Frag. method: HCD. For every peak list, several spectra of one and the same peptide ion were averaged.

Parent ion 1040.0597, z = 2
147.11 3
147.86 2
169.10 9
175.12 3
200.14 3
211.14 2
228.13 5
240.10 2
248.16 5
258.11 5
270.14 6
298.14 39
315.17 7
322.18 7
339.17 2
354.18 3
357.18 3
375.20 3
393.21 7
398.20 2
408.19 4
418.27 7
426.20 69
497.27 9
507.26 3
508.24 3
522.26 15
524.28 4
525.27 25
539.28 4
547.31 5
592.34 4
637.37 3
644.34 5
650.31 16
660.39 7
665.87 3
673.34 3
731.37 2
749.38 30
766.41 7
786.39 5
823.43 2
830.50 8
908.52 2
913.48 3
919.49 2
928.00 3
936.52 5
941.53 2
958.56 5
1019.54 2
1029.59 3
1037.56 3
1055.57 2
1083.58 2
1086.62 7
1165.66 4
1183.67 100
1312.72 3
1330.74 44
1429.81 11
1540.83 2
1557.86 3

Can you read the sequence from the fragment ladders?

Precursor record: m/z 1040.0597 | charge 2+ | neutral mass 2078.105 Da.

y ladder (C-terminus first), start = water + proton (19.018):
y1 147.11: +128.09 = K
y2 248.16: +101.05 = T
y4 418.27: +170.11 = possibly A + V, or G + L/I
y5 547.31: +129.04 = E
y6 660.39: +113.08 = L/I
y8 830.50: +170.11 = possibly A + V, or G + L/I
y9 958.56: +128.06 = Q
y10 1029.59: +71.03 = A
y11 1086.62: +57.03 = G
y12 1183.67: +97.05 = P
y13 1330.74: +147.07 = F
y14 1429.81: +99.07 = V
y15 1557.86: +128.05 = Q
Taking the last y ion from MH+ leaves 521.25 = a gap (residues unknown)

With a proton (1.007) as the starting point, the b ladder from the N-terminus reads:
b? 322.18: +321.17 = a gap (residues unknown)
b? 393.21: +71.03 = A
b? 522.26: +129.05 = E
b? 650.31: +128.05 = Q
b? 749.38: +99.07 = V

Combined: [321.17]AEQVFPGAQ[170.11]LE[170.11]TK. These steps give only the mass of each gap. Mass does not tell L from I, so L stands for either.

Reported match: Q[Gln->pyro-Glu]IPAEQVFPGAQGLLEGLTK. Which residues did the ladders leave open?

321.17 = Q[Gln->pyro-Glu]IP (calculated 321.169)
170.11 = GL (calculated 170.106)
170.11 = GL (calculated 170.106)
Its calculated mass is 2078.105 Da, and the precursor gives 2078.105.

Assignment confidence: near certain, 99%
Fragment ions: 147.11 is y1, 248.16 is y2, 418.27 is y4, 547.31 is y5, 660.39 is y6, 830.50 is y8, 958.56 is y9, 1029.59 is y10, 1086.62 is y11, 1183.67 is y12, 592.34 is y12^2+, 1330.74 is y13, 665.87 is y13^2+, 1429.81 is y14, 1557.86 is y15, 928.00 is y18^2+, 322.18 is b3, 393.21 is b4, 522.26 is b5, 650.31 is b6, 749.38 is b7, 941.53 is y9-NH3, 1165.66 is y12-H2O, 1312.72 is y13-H2O, 1540.83 is y15-NH3, 919.49 is y18-NH3^2+, 375.20 is b4-H2O, 731.37 is b7-H2O, 169.10 is int(PA), 200.14 is int(QV-CO), 211.14 is int(IP), 228.13 is int(QV), 240.10 is int(EQ-H2O), 258.11 is int(EQ), 298.14 is int(PAE), 339.17 is int(EQV-H2O), 354.18 is int(PGAQ), 357.18 is int(EQV), 426.20 is int(PAEQ), 524.28 is int(PGAQGL), 525.27 is int(PAEQV)